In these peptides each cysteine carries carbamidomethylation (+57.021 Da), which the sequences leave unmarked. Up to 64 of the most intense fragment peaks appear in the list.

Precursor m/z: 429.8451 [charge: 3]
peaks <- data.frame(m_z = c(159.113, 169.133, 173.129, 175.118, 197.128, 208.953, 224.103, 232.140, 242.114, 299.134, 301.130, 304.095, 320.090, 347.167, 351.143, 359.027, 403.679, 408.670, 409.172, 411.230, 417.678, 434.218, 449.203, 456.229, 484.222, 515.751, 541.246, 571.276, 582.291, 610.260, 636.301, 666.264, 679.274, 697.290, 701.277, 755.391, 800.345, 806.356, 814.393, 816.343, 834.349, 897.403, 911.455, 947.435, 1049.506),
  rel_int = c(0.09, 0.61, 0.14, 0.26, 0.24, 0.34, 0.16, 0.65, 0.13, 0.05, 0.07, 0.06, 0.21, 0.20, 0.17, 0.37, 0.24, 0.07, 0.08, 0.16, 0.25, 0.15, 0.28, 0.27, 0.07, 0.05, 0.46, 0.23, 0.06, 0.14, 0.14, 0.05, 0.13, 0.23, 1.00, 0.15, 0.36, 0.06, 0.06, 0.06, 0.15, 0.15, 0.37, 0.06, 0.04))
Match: DGM(+15.99)APVCGHDGR, 0.99
Formula: C49H78N18O19S2; Backbone bonds with an ion: 9 of 11; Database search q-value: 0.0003; Order not fixed by the main ion series: D1-M3
Marked peaks: 175.118 is y(1)+, 232.140 is y(2)+, 347.167 is y(3)+, 484.222 is y(4)+, 541.246 is y(5)+, 701.277 is y(6)+, 351.143 is y(6)++, 800.345 is y(7)+, 897.403 is y(8)+, 449.203 is y(8)++, 320.090 is b(3)+, 169.133 is int(PV-CO), 197.128 is int(PV), 666.264 is int(PVCGHD)

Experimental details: The origin of the sample is Salmo salar. Conditions of this sample: material: blood plasma. Proteolytic enzyme: trypsin. Run on Q Exactive.